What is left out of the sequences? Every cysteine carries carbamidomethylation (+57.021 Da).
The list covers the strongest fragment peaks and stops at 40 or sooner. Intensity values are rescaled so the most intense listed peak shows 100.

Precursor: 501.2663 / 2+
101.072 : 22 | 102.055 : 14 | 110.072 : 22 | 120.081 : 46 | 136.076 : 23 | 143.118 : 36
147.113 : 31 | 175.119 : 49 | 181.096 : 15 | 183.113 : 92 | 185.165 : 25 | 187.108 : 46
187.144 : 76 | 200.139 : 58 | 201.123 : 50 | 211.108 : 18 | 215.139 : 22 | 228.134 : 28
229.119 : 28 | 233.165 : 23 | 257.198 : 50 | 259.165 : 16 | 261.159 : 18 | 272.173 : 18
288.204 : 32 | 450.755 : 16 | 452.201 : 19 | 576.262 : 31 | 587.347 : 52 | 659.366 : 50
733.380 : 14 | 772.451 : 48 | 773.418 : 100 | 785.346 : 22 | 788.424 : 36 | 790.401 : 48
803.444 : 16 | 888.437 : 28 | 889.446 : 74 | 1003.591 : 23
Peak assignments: [(175.119, "y1"), (288.204, "y2"), (587.347, "y5"), (773.418, "y7"), (888.437, "y8"), (229.119, "b2"), (211.108, "b2-H2O"), (201.123, "a2"), (102.055, "E immonium")]
Plausible peptides:
#1 LDGEEAVIR (0.99)
Mass error: -0.9 ppm; Backbone bonds with an ion: 5 of 8; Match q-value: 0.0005; Neutral mass: 1000.518 Da; Order not shown by the fragments: G3-E4, E5-V7

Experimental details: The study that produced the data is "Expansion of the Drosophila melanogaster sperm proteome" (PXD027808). Species of origin: Drosophila melanogaster. The sample: strain: w1118; material: sperm from seminal vesicles; time: 7 days old; medium: cornmeal medium. The digesting enzyme was trypsin. The measurements were made on Q Exactive.